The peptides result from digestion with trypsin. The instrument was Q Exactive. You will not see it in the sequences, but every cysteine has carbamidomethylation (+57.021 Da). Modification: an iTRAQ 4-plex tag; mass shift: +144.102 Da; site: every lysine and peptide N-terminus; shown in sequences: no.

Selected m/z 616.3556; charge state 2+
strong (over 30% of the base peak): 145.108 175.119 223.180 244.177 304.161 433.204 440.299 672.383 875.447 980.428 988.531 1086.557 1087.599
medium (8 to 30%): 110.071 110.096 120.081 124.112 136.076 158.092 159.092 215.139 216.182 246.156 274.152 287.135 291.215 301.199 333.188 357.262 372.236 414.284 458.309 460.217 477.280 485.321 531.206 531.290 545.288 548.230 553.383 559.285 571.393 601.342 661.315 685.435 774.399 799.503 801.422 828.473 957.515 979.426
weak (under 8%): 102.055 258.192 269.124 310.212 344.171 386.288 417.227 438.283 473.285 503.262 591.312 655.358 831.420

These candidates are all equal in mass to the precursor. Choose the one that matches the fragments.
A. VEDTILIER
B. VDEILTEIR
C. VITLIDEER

C, that is, VITLIDEER. Matched b and y fragment ions: 4 for A, 4 for B and 13 for C.

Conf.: 0.99
Marked peaks: 102.055 immonium E, 145.108 tag ion, 158.092 y1-NH3, 175.119 y1, 215.139 internal IT, 216.182 a1, 244.177 b1, 287.135 y2-NH3, 304.161 y2, 357.262 b2, 433.204 y3, 440.299 b3-H2O, 458.309 b3, 531.206 y4-NH3, 548.230 y4, 553.383 b4-H2O, 571.393 b4, 661.315 y5, 774.399 y6, 799.503 b6, 875.447 y7, 988.531 y8